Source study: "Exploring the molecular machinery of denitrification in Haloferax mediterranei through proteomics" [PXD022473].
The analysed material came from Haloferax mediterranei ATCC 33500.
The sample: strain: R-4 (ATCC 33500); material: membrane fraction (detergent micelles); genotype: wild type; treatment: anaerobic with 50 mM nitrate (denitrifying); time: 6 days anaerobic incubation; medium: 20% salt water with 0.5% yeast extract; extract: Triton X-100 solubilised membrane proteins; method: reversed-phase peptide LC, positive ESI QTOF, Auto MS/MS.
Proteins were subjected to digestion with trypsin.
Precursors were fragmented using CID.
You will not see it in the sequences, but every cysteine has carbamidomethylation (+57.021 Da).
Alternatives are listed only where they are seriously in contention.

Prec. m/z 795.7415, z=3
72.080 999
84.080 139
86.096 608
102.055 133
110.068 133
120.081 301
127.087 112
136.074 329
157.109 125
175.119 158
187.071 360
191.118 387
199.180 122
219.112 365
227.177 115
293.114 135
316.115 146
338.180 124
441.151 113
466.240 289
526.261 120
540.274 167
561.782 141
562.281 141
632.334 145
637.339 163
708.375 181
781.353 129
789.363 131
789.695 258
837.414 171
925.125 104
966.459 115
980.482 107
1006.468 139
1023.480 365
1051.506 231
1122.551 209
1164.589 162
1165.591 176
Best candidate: AFYEQLLEGLVVGEEAK(+43.01)QYR
How sure: high
Elemental formula: C108H165N27O34
Calculated monoisotopic mass: 2384.2012 Da
Error: +0.6 ppm
Intensity explained: 79%
Bond coverage: 12 of 19
Neutral mass: 2384.203 Da
Fragment ions: 175.119 -> y1, 338.180 -> y2, 466.240 -> y3, 637.339 -> y4, 708.375 -> y5, 837.414 -> y6, 966.459 -> y7, 1023.480 -> y8, 1122.551 -> y9, 561.782 -> y9++, 219.112 -> b2, 1051.506 -> b9, 1164.589 -> b10, 157.109 -> y1-H2O, 191.118 -> a2, 187.071 -> int EG, 199.180 -> int LL-CO, 227.177 -> int LL, 293.114 -> int YE, 316.115 -> int GEE, 72.080 -> imm(V), 86.096 -> imm(L/I), 102.055 -> imm(E), 120.081 -> imm(F), 136.074 -> imm(Y), 562.281 -> y9++ M+1, 1165.591 -> b10 M+1